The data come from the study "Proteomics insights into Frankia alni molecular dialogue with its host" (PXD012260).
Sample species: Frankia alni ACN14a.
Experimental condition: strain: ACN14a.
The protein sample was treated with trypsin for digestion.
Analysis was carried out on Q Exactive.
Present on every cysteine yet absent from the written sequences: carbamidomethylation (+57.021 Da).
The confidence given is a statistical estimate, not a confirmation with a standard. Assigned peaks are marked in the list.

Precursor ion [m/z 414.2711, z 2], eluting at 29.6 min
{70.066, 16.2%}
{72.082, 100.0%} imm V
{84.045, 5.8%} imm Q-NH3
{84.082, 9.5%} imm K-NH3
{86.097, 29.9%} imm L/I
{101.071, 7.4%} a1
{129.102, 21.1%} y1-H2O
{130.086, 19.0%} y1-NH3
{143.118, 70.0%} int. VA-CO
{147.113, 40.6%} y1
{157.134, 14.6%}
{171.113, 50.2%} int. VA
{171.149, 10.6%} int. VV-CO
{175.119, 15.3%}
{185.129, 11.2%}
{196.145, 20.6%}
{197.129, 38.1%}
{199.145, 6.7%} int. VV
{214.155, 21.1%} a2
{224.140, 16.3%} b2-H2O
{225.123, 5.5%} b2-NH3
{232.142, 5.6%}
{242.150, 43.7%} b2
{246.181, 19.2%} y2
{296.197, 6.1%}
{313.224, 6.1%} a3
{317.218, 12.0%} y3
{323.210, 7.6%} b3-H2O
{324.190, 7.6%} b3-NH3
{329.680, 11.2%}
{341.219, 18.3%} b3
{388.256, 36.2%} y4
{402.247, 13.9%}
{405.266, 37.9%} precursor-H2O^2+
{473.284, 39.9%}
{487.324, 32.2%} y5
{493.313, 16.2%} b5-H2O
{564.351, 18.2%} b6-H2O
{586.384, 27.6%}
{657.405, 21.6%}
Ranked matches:
1. QLVVAAVK (0.99)
Modifications: none
Formula: C38H70N10O10
Monoisotopic mass: 826.5276 Da
Intensity explained: 73%
Bond coverage: 6 of 7
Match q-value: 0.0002
Protein: 2-oxoglutarate dehydrogenase, E1 component (SucA) (sucA, Q0RD67)
Location: 272-279
Precursor neutral mass: 826.528 Da
Residues the ladder does not order: Q1-L2